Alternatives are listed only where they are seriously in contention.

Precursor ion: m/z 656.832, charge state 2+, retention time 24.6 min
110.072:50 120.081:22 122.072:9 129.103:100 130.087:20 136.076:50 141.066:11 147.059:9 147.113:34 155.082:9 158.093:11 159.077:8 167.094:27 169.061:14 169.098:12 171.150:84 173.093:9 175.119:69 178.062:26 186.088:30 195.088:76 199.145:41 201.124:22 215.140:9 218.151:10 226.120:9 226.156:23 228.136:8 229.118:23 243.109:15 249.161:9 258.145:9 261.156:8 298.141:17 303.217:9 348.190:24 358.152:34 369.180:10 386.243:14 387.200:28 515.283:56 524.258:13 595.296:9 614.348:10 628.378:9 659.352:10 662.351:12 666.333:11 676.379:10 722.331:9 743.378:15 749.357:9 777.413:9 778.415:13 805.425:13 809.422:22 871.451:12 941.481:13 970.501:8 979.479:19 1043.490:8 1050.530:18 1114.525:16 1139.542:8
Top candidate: VVASM(+15.99)FNTVSNK, 99%
Modifications: oxidation on M5
Formula: C56H93N15O19S
Calculated mass: 1311.6493 Da
Bonds covered: 7 of 11
Observed mass: 1311.649 Da
Order not fixed by the main ion series: S4-M5, N7-V9
Peak assignments: Imm-F = 120.081, y1-H2O = 129.103, y1-NH3 = 130.087, y1 = 147.113, a2 = 171.150, b2 = 199.145, int. VAS = 258.145, y2 = 261.156, y3 = 348.190, y6 = 662.351, y7 = 809.422, y9 = 1043.490, y10-CH4SO = 1050.530, y10 = 1114.525

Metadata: The proteins underwent trypsin digestion. Fragmented by HCD.